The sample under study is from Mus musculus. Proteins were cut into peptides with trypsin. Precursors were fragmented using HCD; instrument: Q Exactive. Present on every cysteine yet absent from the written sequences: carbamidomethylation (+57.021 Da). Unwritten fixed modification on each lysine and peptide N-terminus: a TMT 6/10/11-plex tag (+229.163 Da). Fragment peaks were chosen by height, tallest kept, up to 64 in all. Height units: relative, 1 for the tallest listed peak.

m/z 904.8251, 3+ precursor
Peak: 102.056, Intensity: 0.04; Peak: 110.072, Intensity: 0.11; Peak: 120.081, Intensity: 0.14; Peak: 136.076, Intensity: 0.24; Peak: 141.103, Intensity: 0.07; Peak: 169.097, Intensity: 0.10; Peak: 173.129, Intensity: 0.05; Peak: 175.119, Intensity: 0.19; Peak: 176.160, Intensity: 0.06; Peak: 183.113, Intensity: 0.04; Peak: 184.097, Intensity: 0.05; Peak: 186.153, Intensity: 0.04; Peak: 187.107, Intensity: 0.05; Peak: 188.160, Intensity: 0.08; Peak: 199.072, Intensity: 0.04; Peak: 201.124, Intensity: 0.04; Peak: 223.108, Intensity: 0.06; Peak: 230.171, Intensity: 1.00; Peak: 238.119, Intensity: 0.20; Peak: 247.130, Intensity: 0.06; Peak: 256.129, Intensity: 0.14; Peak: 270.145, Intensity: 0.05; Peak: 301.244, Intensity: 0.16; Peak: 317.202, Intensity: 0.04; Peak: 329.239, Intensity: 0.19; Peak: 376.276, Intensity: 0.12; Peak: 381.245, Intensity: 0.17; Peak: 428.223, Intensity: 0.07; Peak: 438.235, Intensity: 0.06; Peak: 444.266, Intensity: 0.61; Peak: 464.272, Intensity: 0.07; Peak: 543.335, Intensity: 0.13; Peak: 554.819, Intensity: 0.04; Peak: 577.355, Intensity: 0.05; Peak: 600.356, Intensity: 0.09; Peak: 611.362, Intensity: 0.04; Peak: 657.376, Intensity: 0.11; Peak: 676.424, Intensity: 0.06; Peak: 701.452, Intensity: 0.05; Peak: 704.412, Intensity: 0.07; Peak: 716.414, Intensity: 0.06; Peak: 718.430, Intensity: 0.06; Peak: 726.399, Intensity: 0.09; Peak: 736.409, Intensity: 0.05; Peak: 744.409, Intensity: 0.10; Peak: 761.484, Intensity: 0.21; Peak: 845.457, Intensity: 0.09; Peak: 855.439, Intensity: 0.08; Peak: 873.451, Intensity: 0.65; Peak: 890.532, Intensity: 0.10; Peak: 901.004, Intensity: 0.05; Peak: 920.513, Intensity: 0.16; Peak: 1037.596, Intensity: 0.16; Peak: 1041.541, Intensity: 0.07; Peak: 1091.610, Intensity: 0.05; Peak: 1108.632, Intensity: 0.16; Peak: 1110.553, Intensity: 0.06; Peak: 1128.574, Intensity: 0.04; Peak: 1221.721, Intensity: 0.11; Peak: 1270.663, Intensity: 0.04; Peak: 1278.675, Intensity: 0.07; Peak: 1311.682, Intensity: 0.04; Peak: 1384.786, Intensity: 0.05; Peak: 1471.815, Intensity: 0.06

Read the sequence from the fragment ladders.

Precursor m/z 904.8251 at 3+ works out to 2711.453 Da neutral mass.

y series | from C-terminus | start H2O + H+ (19.018):
y1 175.119: +156.101 = R
y 761.484: +586.365 = unidentified residues
y 890.532: +129.048 = E
y 1037.596: +147.064 = F
y 1108.632: +71.036 = A
y 1221.721: +113.089 = L/I
y 1384.786: +163.065 = Y
y 1471.815: +87.029 = S
Mass difference, last y ion to MH+: 1240.65 = unidentified residues

For the b series, read from the N-terminus and start from a proton (1.007):
b1 329.239: +328.232 = V with the terminal +229.16
b2 444.266: +115.027 = D
b3 543.335: +99.069 = V
b4 600.356: +57.021 = G
b5 657.376: +57.020 = G
b6 744.409: +87.033 = S
b7 873.451: +129.042 = E
b9 1041.541: +168.090 = tentatively A + P, order unknown
b10 1128.574: +87.033 = S

The complement of y 1471.815 lies 113.08 from b 1128.574: L/I

Combined: VDVGGSE[gap 168.090]SLSYLAFE[gap 586.365]R. These steps give only the mass of each gap. Mass does not tell L from I, so L stands for either.

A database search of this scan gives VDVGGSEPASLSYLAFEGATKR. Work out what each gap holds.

Gap 168.090 -> PA (168.090)
Gap 586.365 -> GATK[TMT6plex] (586.364)
Calculated mass 2711.454 Da; observed 2711.453 Da.

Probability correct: 99%
Identified fragments:
230.171 cleaved tag
873.451 b7
444.266 b2
136.076 imm Y
761.484 y5
238.119 int. PAS-H2O
175.119 y1
329.239 b1
381.245 y5²⁺
920.513 y15²⁺
1108.632 y8
1037.596 y7
301.244 a1
120.081 imm F
256.129 int. PAS
543.335 b3
657.376 b5
1221.721 y9
169.097 int. PA
890.532 y6
744.409 b6
845.457 a7
600.356 b4
726.399 b6-H2O
855.439 b7-H2O
1041.541 b9
141.103 int. PA-CO
716.414 a6
1471.815 y11
173.129 int. SL-CO
1091.610 y8-NH3
736.409 y11²⁺
1384.786 y10
554.819 y8²⁺
611.362 y9²⁺
102.056 imm E
201.124 int. SL
1128.574 b10
183.113 int. SL-H2O